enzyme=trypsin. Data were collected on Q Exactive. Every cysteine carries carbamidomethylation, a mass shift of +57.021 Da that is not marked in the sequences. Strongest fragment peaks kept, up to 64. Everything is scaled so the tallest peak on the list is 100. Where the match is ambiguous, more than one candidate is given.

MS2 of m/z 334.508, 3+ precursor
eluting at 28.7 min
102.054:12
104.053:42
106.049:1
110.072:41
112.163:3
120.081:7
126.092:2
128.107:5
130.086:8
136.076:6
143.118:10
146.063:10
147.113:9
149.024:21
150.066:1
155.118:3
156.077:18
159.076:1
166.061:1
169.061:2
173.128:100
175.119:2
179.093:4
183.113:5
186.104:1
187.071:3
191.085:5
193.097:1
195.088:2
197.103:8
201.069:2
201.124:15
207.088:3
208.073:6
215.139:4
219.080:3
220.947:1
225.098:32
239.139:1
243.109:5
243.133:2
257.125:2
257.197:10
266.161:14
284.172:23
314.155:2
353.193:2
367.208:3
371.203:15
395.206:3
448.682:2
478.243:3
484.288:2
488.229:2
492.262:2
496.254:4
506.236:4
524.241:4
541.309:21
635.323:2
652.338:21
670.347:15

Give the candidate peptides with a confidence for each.
1. MSLEGLSHK (near certain, 99%)

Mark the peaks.
104.05 M immonium
110.07 H immonium
284.17 y2
652.34 y6-H2O
541.31 y5
371.20 y3
670.35 y6
266.16 y2-H2O
102.05 E immonium
147.11 y1
130.09 y1-NH3
191.09 a2
395.21 GLSH internal
219.08 b2
314.16 b3-H2O
353.19 y3-H2O
484.29 y4
201.07 b2-H2O
186.10 y3++